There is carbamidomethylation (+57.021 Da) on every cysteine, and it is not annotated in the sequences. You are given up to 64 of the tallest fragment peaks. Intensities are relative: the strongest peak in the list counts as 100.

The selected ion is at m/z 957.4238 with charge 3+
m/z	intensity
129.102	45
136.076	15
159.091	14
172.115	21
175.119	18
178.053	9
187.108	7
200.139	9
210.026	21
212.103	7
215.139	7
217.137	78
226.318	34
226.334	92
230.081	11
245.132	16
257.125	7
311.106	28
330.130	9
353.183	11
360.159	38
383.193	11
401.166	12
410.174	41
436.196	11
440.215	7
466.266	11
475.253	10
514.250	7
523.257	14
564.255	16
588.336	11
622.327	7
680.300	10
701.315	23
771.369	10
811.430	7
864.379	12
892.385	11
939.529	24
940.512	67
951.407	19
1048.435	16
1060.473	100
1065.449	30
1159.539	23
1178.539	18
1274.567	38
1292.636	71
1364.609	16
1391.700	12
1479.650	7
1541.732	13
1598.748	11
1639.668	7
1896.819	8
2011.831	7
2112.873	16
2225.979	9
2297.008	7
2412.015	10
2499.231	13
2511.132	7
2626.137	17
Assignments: 136.076 (imm. Y) | 159.091 (imm. W) | 175.119 (y_1) | 217.137 (a_2) | 245.132 (b_2) | 330.130 (int(DVD)) | 360.159 (b_3) | 401.166 (int(DVDA)) | 436.196 (y_3) | 564.255 (y_4) | 701.315 (y_5) | 864.379 (y_6) | 951.407 (y_7) | 1048.435 (y_8-NH3) | 1065.449 (y_8) | 1178.539 (y_9) | 1364.609 (y_10) | 1479.650 (y_11) | 1639.668 (y_12) | 1896.819 (y_14) | 2011.831 (y_15) | 2112.873 (y_16) | 2225.979 (y_17) | 2297.008 (y_18) | 2412.015 (y_19) | 2511.132 (y_20) | 2626.137 (y_21)
Best candidate: MIDVDALTDKECDWLNSYHQTCR
How sure: 99%
PTMs: only the fixed ones; Elemental formula: C120H184N34O42S3; Calculated mass: 2869.2469 Da; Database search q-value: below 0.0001; Protein: Xaa-Pro aminopeptidase 1 (Xpnpep1, O54975); Protein positions: 571-593; Protein's organism: Rattus norvegicus; Neutral mass: 2869.250 Da

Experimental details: The material is from Rattus norvegicus. Sample details: strain: Brown Norway; material: visual cortex. Enzyme: trypsin. Spectra from Orbitrap Exploris 480.